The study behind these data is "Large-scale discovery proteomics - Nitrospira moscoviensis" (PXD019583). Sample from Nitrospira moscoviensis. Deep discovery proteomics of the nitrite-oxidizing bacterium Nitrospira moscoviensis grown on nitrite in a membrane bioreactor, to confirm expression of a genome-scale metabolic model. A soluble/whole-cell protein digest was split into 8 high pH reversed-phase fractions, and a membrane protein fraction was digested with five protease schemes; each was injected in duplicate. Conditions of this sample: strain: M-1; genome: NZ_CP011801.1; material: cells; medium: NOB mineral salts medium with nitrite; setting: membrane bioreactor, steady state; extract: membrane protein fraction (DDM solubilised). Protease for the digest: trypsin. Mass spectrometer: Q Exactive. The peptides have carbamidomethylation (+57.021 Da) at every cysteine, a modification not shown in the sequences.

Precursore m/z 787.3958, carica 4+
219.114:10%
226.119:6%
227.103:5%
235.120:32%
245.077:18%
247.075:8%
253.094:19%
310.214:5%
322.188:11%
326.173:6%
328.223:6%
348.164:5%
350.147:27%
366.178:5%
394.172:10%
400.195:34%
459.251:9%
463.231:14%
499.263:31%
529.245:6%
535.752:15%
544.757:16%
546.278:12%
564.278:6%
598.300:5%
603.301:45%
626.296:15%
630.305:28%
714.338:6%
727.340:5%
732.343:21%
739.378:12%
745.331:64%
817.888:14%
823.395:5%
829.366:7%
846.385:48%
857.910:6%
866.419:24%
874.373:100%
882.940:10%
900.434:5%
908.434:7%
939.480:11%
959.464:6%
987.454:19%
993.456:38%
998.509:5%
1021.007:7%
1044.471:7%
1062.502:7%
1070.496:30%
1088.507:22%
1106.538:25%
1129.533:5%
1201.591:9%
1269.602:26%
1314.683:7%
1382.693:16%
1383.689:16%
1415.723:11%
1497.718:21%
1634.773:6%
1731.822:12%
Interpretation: RGADVMDEITILTPHDLYLFNEGSHFR (prob. 0.99)
Modifications: none
Elemental formula: C140H212N38O43S
Share of listed intensity explained: 91%
Source protein: 1,4-alpha-glucan branching enzyme GlgB (glgB, A0A0K2GH17)
Location: 6-32
Organism: Nitrospira moscoviensis
Observed mass: 3145.554 Da
Ions assigned:
internal-PH 235.12
internal-DE 245.08
internal-MD 247.08
internal-HD 253.09
internal-ITI-18 310.21
y2 322.19
internal-ITI 328.22
internal-PHD 350.15
internal-HDL 366.18
b4 400.20
y3 459.25
internal-PHDL 463.23
b5 499.26
internal-HDLY 529.25
b10-18^2 535.75
b10^2 544.76
y4 546.28
y5 603.30
y10-18^2 626.30
b6 630.31
y6-18 714.34
y6 732.34
internal-PHDLYL 739.38
b7 745.33
y13^2 817.89
y7-17 829.37
y7 846.39
y14-17^2 857.91
y14^2 866.42
b8 874.37
b16^2 882.94
y15-17^2 908.43
b17^2 939.48
a9 959.46
b9 987.45
y8 993.46
b18^2 1021.01
b10-18 1070.50
b10 1088.51
y9 1106.54
b11 1201.59
y10 1269.60
b12 1314.68
y11 1382.69
y11 M+1 1383.69
b13 1415.72
y12 1497.72
y13 1634.77
y14 1731.82